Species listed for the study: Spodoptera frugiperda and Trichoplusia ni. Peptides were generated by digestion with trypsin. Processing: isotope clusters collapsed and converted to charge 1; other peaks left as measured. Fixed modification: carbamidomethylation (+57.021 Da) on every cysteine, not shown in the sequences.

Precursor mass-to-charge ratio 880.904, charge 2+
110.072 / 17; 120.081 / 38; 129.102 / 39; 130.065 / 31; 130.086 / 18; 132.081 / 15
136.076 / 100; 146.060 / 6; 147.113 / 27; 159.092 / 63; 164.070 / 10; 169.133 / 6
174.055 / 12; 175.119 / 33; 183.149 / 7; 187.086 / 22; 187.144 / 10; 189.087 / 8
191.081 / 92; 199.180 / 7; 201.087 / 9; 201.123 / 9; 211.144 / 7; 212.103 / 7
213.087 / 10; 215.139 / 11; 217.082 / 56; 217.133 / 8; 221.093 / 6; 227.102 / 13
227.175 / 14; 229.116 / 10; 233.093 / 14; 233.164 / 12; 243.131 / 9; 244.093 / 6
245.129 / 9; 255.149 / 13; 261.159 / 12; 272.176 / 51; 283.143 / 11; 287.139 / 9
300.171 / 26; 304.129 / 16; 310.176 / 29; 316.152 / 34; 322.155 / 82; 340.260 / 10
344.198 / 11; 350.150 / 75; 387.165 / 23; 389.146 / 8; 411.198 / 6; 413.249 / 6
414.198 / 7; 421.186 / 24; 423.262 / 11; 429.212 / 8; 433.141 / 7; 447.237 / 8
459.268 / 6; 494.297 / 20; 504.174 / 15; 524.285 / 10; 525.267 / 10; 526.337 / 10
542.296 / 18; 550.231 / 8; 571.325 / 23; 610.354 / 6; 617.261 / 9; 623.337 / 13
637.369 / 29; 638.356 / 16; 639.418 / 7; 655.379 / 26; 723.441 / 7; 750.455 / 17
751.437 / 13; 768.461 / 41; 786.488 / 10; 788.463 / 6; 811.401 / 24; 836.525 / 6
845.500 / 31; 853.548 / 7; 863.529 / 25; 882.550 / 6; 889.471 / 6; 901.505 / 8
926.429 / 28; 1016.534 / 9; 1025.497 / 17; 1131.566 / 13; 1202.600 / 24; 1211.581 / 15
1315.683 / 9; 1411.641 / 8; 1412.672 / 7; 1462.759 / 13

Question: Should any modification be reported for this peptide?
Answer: Negative.

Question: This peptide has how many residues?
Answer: 14 amino acid residues.

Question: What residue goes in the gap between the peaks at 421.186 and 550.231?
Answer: The gap amounts to 129.045; the matching residue is glutamate (E) at residue mass 129.043.

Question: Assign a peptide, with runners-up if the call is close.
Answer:
  YWAEWVDGMEALYK (prob. 0.99)

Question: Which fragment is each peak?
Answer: 129.102 (y1-H2O) | 130.086 (y1-NH3) | 136.076 (Y immonium) | 147.113 (y1) | 159.092 (W immonium) | 310.176 (y2) | 322.155 (a2) | 350.150 (b2) | 387.165 (internal-WAE) | 389.146 (internal-GMEA) | 421.186 (b3) | 423.262 (y3) | 433.141 (internal-DGME) | 494.297 (y4) | 550.231 (b4) | 623.337 (y5) | 811.401 (y7) | 926.429 (y8) | 1025.497 (y9) | 1211.581 (y10)